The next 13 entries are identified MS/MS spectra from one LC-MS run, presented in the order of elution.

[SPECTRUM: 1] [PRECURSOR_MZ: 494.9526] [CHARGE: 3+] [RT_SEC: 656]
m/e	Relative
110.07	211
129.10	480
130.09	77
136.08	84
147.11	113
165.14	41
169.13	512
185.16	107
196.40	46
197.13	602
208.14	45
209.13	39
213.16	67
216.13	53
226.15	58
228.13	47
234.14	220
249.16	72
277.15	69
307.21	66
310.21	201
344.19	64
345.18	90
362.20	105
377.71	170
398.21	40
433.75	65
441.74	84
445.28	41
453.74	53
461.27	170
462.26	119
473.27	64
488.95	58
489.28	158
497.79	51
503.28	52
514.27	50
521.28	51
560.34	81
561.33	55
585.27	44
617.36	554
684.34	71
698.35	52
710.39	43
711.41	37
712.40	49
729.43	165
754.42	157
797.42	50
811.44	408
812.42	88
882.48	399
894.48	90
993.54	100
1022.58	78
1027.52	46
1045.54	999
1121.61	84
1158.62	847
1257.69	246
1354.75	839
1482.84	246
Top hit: KPVIYAGHGVVQSK
ID confidence: very strong, 99%
Modified residues: none
Theoretical neutral mass: 1481.8354 Da
Precursor error: +0.4 ppm
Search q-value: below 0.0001
Residues the ladder does not order: none
Peaks accounted for: y1-H2O (129.10); y1-NH3 (130.09); imm(Y) (136.08); y1 (147.11); int PV-CO (169.13); int VI-CO (185.16); int PV (197.13); b2-H2O (208.14); b2-NH3 (209.13); int VI (213.16); y2-H2O (216.13); b2 (226.15); int VQ (228.13); y2 (234.14); int IY-CO (249.16); int IY (277.15); b3-H2O (307.21); int PVI (310.21); y3-H2O (344.19); y3-NH3 (345.18); y3 (362.20); y7^2 (377.71); b8^2 (433.75); y9^2 (441.74); b9-NH3^2 (453.74); y4 (461.27); b9^2 (462.26); int PVIY (473.27); prec-H2O^3 (488.95); prec-NH3^3 (489.28); b10-NH3^2 (503.28); y10-H2O^2 (514.27); y5 (560.34); b11^2 (561.33); y6 (617.36); b7-H2O (711.41); b7-NH3 (712.40); b7 (729.43); y7 (754.42); y8 (811.44); y9 (882.48); b10 (1022.58); y10-H2O (1027.52); y10 (1045.54); y11 (1158.62); y12 (1257.69); y13 (1354.75); prec (1482.84)

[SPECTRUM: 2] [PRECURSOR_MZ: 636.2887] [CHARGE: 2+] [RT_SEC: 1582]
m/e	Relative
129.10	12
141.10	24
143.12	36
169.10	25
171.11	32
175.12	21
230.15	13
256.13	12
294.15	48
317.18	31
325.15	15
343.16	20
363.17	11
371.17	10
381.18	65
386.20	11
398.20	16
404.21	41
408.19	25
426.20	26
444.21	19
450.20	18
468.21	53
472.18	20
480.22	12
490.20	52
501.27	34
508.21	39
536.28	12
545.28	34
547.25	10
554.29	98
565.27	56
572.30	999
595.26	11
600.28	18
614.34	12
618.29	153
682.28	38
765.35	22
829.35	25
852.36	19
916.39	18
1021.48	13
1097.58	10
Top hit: GLANSFSDASM(+15.99)R
ID confidence: strong, 90%
Modified residues: oxidation on M11
Theoretical neutral mass: 1270.5612 Da
Precursor error: +1.3 ppm
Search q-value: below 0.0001
Residues the ladder does not order: G1-L2, A3-N4, A9-M11
Peaks accounted for: a2 (143.12); b2 (171.11); y1 (175.12); b5-NH3 (426.20); y4 (480.22); y5 (595.26); y6 (682.28); y7-CH4SO (765.35); y7 (829.35); y8 (916.39)

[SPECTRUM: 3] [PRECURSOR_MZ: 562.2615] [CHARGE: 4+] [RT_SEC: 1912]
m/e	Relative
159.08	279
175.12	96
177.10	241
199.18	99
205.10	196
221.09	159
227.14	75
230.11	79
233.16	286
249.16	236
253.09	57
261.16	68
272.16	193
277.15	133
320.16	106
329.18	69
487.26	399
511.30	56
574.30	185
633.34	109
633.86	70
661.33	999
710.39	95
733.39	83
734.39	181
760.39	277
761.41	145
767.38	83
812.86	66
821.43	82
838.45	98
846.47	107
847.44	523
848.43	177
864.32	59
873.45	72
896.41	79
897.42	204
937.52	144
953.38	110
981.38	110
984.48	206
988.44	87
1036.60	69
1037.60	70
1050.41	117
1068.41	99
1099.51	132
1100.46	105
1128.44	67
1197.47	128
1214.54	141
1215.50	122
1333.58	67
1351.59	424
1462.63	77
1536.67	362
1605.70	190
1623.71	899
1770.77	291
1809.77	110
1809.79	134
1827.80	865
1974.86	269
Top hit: SAIFGFSGQHDDHSVSSPSQR
ID confidence: very strong, 99%
Modified residues: none
Theoretical neutral mass: 2245.0148 Da
Precursor error: +0.9 ppm
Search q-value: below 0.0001
Residues the ladder does not order: S1-A2, H13-S14, P18-Q20
Peaks accounted for: b2 (159.08); y1 (175.12); int FG-CO (177.10); int FG (205.10); int IF-CO (233.16); int HD (253.09); int IF (261.16); b3 (272.16); y4 (487.26); y5 (574.30); y6 (661.33); y7 (760.39); b8 (767.38); y9 (984.48); y10 (1099.51); y11 (1214.54); y12-H2O (1333.58); y12 (1351.59); y13-NH3 (1462.63); y14 (1536.67); y15-H2O (1605.70); y15 (1623.71); y16 (1770.77); y17-H2O (1809.79); y17 (1827.80); y18 (1974.86)
Probably co-isolated: YGVVTQVVQAQHVQK [z=3] - b2 (221.09); b3 (320.16); y4 (511.30); y6 (710.39); y7 (838.45); b8 (846.47); y8 (937.52); y9 (1036.60)

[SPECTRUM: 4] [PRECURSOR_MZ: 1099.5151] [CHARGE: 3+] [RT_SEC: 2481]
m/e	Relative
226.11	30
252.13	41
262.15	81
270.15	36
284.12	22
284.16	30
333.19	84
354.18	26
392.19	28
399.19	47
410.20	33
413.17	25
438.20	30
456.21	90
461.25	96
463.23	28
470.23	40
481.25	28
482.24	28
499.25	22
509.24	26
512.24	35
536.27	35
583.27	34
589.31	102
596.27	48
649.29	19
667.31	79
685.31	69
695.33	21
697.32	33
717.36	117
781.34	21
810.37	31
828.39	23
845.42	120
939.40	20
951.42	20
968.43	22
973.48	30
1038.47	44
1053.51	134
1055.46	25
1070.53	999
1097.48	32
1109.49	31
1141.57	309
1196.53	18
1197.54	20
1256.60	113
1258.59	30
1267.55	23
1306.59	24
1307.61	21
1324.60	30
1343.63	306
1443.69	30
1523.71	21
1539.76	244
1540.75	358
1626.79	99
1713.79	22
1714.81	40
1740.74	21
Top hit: SAPATADAPADEVANTTSSPVSDAPQQQQQASR
ID confidence: very strong, 99%
Modified residues: none
Theoretical neutral mass: 3295.5189 Da
Precursor error: +1.4 ppm
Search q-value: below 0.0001
Residues the ladder does not order: S1-A6, D7-A8, P9-D11, V13-S18, P20-V21, S32-R33
Peaks accounted for: int PAT-H2O (252.13); y2 (262.15); int PAT (270.15); int DAP (284.12); int SPV (284.16); y3 (333.19); int PQQ (354.18); int PVSD (399.19); b5-H2O (410.20); int PADE (413.17); int PATAD (456.21); y4 (461.25); int PVSDA (470.23); b6 (499.25); int PADEV (512.24); int PADEVA (583.27); y5 (589.31); b7-H2O (596.27); b8-H2O (667.31); b8 (685.31); y6 (717.36); y7 (845.42); b11 (968.43); y8 (973.48); y9-NH3 (1053.51); y9 (1070.53); b12 (1097.48); y10 (1141.57); y11 (1256.60); y12 (1343.63); y14 (1539.76); y14 M+1 (1540.75); y15 (1626.79); b19-NH3 (1740.74)

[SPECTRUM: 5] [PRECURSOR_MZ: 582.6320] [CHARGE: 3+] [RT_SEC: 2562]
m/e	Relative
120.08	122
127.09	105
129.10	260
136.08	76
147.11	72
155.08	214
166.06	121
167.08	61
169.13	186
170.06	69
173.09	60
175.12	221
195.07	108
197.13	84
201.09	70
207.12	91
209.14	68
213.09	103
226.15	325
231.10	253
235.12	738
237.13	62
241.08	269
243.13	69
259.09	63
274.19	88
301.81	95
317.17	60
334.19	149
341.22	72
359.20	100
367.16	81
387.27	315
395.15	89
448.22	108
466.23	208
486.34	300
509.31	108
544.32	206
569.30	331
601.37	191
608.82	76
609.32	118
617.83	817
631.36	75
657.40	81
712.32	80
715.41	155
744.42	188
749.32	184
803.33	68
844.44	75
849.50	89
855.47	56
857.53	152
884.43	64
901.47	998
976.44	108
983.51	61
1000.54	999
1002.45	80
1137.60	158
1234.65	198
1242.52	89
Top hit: EEGPVPHVGENDVLVR
ID confidence: very strong, 99%
Modified residues: none
Theoretical neutral mass: 1744.8744 Da
Precursor error: -0.1 ppm
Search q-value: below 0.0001
Residues the ladder does not order: G3-V5, G9-E10
Peaks accounted for: int GP-CO (127.09); int GP (155.08); int PV-CO (169.13); y1 (175.12); int PV (197.13); int PH-CO (207.12); int HV-CO (209.14); a2 (231.10); int PH (235.12); int HV (237.13); b2-H2O (241.08); b2 (259.09); y2 (274.19); int VPH (334.19); y3 (387.27); b4-H2O (395.15); y4 (486.34); y10^2 (569.30); y5 (601.37); y11-H2O^2 (608.82); y11-NH3^2 (609.32); y11^2 (617.83); y6 (715.41); y8 (901.47); y9-NH3 (983.51); y9 (1000.54); y10 (1137.60); y11 (1234.65)

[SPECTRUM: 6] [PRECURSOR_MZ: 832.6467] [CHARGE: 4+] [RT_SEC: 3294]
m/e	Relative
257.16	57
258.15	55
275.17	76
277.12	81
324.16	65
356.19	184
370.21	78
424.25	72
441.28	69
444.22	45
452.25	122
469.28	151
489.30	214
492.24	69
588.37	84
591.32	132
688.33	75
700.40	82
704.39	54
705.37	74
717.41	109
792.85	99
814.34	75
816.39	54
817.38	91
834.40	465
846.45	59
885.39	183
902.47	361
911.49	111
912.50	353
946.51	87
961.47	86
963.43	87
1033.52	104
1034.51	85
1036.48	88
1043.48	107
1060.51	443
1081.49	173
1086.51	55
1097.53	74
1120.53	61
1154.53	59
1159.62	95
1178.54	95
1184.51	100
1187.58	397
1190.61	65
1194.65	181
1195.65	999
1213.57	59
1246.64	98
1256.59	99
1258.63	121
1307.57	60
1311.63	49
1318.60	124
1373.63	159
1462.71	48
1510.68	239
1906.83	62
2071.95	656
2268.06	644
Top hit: SKFEVNEPEPVFEEGVHDAPEDEEVTLQK
ID confidence: very strong, 99%
Modified residues: none
Theoretical neutral mass: 3326.5467 Da
Precursor error: +3.3 ppm
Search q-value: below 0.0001
Residues the ladder does not order: S1-E4, P8-E9, P10-V11, F12-V16, P20-E21, T26-L27, Q28-K29
Peaks accounted for: y2-H2O (257.16); y2-NH3 (258.15); y2 (275.17); int FE (277.12); int PEP (324.16); y4 (489.30); b4 (492.24); y5 (588.37); b5 (591.32); b6-NH3 (688.33); y6-NH3 (700.40); b6 (705.37); y6 (717.41); b7-H2O (816.39); b7-NH3 (817.38); b7 (834.40); y7 (846.45); y8 (961.47); y18^2 (1036.48); b9-NH3 (1043.48); b9 (1060.51); y10 (1187.58); y11 (1258.63); y12 (1373.63); y13 (1510.68); y18 (2071.95); y20 (2268.06)

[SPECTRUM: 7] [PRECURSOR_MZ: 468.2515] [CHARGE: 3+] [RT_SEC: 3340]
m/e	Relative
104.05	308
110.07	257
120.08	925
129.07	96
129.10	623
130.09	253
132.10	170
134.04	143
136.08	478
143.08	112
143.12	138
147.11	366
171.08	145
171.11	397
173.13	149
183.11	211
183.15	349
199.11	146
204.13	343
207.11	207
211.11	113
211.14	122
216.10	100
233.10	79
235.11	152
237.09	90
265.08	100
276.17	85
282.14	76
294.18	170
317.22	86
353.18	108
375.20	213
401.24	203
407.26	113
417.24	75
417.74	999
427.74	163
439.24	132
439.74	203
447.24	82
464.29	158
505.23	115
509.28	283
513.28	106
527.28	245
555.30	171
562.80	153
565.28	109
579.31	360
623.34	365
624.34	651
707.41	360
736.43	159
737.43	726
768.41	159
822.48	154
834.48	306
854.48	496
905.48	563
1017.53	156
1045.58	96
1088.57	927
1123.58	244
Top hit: NTVAYFKDFLGK
ID confidence: very strong, 99%
Modified residues: none
Theoretical neutral mass: 1401.7293 Da
Precursor error: +2.4 ppm
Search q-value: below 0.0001
Residues the ladder does not order: N1-T2
Peaks accounted for: imm(F) (120.08); y1-H2O (129.10); y1-NH3 (130.09); imm(Y) (136.08); y1 (147.11); y2 (204.13); b2 (216.10); y3 (317.22); y7^2 (427.74); y4 (464.29); y8^2 (509.28); y5 (579.31); y6 (707.41); y7 (854.48); y8 (1017.53); y9 (1088.57)

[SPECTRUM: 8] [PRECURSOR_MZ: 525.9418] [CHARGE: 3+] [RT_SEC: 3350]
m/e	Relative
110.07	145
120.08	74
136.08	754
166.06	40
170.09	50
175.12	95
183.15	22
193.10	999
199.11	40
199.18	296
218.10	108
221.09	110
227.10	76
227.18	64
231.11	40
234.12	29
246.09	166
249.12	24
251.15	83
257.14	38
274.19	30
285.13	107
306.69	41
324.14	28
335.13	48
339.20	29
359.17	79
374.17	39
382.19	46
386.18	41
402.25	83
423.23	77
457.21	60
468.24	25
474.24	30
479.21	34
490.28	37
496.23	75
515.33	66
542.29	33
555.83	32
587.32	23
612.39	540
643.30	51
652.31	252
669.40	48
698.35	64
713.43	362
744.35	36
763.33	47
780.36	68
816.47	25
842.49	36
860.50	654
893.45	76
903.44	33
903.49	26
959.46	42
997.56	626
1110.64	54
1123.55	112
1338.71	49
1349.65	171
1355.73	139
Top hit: GYNMIHFTPLQVR
ID confidence: very strong, 99%
Modified residues: none
Theoretical neutral mass: 1574.8028 Da
Precursor error: +0.5 ppm
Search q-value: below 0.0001
Residues the ladder does not order: G1-Y2
Peaks accounted for: imm(F) (120.08); imm(Y) (136.08); y1 (175.12); a2 (193.10); int TP (199.11); int NM-CO (218.10); b2 (221.09); int FT-H2O (231.11); int NM (246.09); int FT (249.12); int IH (251.15); int HF-CO (257.14); y2 (274.19); int HF (285.13); y5^2 (306.69); b3 (335.13); int PLQ (339.20); int NMI (359.17); int MIH (382.19); y3 (402.25); y8-H2O^2 (490.28); int NMIH (496.23); y4 (515.33); y9^2 (555.83); y5 (612.39); b11-NH3^2 (643.30); y6 (713.43); y7-H2O (842.49); y7 (860.50); y8 (997.56); y9 (1110.64); y11-NH3 (1338.71); y11 (1355.73)

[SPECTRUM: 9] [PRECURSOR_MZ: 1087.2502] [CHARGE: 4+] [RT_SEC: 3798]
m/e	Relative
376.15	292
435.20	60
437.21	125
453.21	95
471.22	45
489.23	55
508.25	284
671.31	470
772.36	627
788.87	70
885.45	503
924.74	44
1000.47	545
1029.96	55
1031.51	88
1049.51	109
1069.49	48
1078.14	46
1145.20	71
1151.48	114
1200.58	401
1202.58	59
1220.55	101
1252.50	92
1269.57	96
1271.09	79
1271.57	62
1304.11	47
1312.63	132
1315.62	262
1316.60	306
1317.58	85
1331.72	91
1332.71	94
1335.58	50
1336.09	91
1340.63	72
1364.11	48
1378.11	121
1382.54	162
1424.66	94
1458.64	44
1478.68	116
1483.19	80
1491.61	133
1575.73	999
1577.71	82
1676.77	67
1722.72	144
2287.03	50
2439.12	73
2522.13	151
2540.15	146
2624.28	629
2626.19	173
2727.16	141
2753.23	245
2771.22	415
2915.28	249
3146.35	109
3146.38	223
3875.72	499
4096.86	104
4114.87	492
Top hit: GSSPAAAEEDHSNEPKDPNRPVPSAETPYDLSDLTYAFDR
ID confidence: strong, 90%
Modified residues: none
Theoretical neutral mass: 4344.9683 Da
Precursor error: +0.8 ppm
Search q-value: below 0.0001
Residues the ladder does not order: G1-S3, P4-A6, A7-E14, P15-D17, P18-A25, L31-S32, F38-R40
Peaks accounted for: int PYD (376.15); y3 (437.21); b6-H2O (453.21); b6 (471.22); int PYDL (489.23); y4 (508.25); y5 (671.31); y6 (772.36); y7 (885.45); y8 (1000.47); y9-H2O (1069.49); y10 (1200.58); b25^2 (1271.09); y23-NH3^2 (1304.11); y23^2 (1312.63); y11 (1315.62); b14 (1382.54); y12 (1478.68); y13 (1575.73); y14 (1676.77); b17 (1722.72); y23 (2624.28); b27-H2O (2753.23); b27 (2771.22); b30 (3146.38); y34 (3875.72); y37-H2O (4096.86); y37 (4114.87)

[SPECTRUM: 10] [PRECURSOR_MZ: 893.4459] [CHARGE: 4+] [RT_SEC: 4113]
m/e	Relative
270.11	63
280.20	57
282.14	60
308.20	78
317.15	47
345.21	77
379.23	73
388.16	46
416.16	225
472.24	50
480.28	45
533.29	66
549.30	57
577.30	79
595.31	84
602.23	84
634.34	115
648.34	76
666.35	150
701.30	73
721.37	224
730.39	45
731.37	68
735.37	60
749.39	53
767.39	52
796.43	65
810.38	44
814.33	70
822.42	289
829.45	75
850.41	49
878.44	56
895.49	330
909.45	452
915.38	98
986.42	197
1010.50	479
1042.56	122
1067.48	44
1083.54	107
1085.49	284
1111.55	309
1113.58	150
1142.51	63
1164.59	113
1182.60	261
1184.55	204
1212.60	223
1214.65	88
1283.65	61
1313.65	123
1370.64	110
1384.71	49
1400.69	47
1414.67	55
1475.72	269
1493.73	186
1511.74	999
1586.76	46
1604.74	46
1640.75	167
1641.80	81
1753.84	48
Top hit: ESAPPIATTTNVFATSTQIEPTTTTTSTSTSTTPK
ID confidence: very strong, 99%
Modified residues: none
Theoretical neutral mass: 3569.7472 Da
Precursor error: +2.0 ppm
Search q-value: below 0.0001
Residues the ladder does not order: E1-I6, T9-N11, F13-E20, P21-T22, S31-T32, T33-K35
Peaks accounted for: b3-H2O (270.11); int PPI (308.20); int TTN (317.15); y3 (345.21); int APPI (379.23); int PPIAT (480.28); y5 (533.29); b6-H2O (577.30); b6 (595.31); y6 (634.34); b7-H2O (648.34); b7 (666.35); y7 (721.37); b8-H2O (749.39); b8 (767.39); y8 (822.42); y9 (909.45); y10 (1010.50); b11 (1083.54); y11 (1111.55); b12-H2O (1164.59); b12 (1182.60); y12 (1212.60); y13 (1313.65); y15-H2O (1493.73); y15 (1511.74)
Probably co-isolated: DNWWVVATHATNDEQ [z=2] - b3 (416.16); y7 (814.33); y8 (915.38); y9 (986.42); y10 (1085.49); y11 (1184.55); y12 (1370.64)

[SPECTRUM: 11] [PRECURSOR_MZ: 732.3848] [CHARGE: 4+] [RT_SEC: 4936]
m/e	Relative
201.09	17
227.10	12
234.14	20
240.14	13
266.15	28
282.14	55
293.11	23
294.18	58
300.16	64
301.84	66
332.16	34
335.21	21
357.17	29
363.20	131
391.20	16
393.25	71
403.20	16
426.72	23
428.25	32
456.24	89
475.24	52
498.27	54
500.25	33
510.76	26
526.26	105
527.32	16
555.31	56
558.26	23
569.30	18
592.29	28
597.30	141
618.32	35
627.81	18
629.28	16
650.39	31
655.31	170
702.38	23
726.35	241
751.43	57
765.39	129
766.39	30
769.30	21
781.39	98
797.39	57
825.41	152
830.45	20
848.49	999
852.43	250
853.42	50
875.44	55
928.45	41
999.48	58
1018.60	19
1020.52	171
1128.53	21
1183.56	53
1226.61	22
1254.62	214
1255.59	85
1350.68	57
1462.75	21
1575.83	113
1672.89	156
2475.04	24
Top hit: SPAPPPAYAPAYAPPPAYEAVPTSAVVFK
ID confidence: strong, 90%
Modified residues: none
Theoretical neutral mass: 2925.4953 Da
Precursor error: +5.1 ppm
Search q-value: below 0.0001
Residues the ladder does not order: S1-A7, P10-A11, P15-E19, A20-V21, S24-V26, F28-K29
Peaks accounted for: int EA (201.09); int APA (240.14); int PAP (266.15); int EAV-H2O (282.14); int YE (293.11); y2 (294.18); int EAV (300.16); int PAY (332.16); int PAPP (363.20); y3 (393.25); int PAYA (403.20); int PTSAV (456.24); int PPAYA (500.25); int PPPAY (526.26); int PPPAYA (597.30); b7 (618.32); y6 (650.39); int PPPAYE (655.31); y7 (751.43); b8 (781.39); y8 (848.49); b9 (852.43); y10 (1018.60); b11 (1020.52); b12 (1183.56); a13 (1226.61); b13 (1254.62); y15 (1575.83); y16 (1672.89)

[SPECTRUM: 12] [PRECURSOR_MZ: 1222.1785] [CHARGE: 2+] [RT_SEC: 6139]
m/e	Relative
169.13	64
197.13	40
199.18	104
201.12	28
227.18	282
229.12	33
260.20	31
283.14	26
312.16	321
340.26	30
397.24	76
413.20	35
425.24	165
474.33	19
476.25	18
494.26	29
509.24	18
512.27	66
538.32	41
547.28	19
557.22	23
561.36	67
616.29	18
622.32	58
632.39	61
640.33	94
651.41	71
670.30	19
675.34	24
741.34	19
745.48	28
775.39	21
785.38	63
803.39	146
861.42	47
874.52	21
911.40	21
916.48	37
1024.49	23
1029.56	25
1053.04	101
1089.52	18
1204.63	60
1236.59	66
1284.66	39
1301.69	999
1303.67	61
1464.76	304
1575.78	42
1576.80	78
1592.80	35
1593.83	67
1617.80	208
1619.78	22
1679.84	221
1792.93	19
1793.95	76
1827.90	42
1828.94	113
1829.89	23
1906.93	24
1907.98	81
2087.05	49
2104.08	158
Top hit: ILIPVDLSQYPSNEELASTLLK
ID confidence: strong, 90%
Modified residues: none
Theoretical neutral mass: 2442.3258 Da
Precursor error: +6.8 ppm
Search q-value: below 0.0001
Residues the ladder does not order: P4-D6, S12-E14, T19-L20, L21-K22
Peaks accounted for: int PV (197.13); a2 (199.18); int LS (201.12); b2 (227.18); y2 (260.20); int PVD (312.16); b3 (340.26); int IPVD (425.24); y4 (474.33); int PVDLS (512.27); int PSNEE (557.22); y5 (561.36); y6 (632.39); int PVDLSQ (640.33); b6 (651.41); y7 (745.48); y8 (874.52); y11 (1204.63); y12-NH3 (1284.66); y12 (1301.69); y13 (1464.76); y14-NH3 (1575.78); y14 (1592.80); y15 (1679.84); y16 (1792.93); b16-H2O (1793.95); y19-NH3 (2087.05); y19 (2104.08)
Probably co-isolated: DITTGQPIPNAVFDIWQASANGK [z=2] - b2 (229.12); y5 (476.25); y6 (547.28); b6 (616.29); y7 (675.34); y8 (861.42); y10 (1089.52); y15 (1617.80)

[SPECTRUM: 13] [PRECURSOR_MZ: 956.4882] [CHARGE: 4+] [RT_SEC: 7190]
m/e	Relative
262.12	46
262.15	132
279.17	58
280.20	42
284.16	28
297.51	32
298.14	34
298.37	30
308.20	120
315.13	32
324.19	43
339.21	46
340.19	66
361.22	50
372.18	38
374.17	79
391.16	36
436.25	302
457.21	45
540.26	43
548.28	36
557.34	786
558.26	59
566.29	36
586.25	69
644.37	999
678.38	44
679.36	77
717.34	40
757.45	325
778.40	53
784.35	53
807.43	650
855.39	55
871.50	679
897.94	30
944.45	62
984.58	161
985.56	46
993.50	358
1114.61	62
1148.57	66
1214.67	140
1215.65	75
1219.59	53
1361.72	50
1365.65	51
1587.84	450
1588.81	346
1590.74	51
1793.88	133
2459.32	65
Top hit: EIEPPIQPMITDPELAENFAPEFTELNLSPVVSR
ID confidence: strong, 90%
Modified residues: none
Theoretical neutral mass: 3821.9074 Da
Precursor error: +4.3 ppm
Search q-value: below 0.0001
Residues the ladder does not order: E1-E3, P8-E14, L15-A20, P21-E22, T24-E25, P30-V31, S33-R34
Peaks accounted for: int NF (262.12); y2 (262.15); y5^2 (279.17); int APE (298.14); int PPI (308.20); int AEN (315.13); int PIQ (339.21); int IEP (340.19); y3 (361.22); b3 (372.18); int ENF (391.16); y8^2 (436.25); y5 (557.34); int PMITD (558.26); b5 (566.29); y6 (644.37); b6 (679.36); y7 (757.45); b7 (807.43); y8 (871.50); y9 (984.58); y11 (1214.67); y12 (1361.72); y14 (1587.84); b14 (1590.74)

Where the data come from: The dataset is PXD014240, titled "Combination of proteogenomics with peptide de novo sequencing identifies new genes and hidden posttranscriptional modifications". The material is from Sordaria macrospora. The sample: strain: R19027 (wild type); genotype: wild type; genome: PRJNA391581; material: mycelium; time: 7 days; medium: BMM liquid medium; method: trypsin digestion, pH 8. Digestion enzyme: trypsin.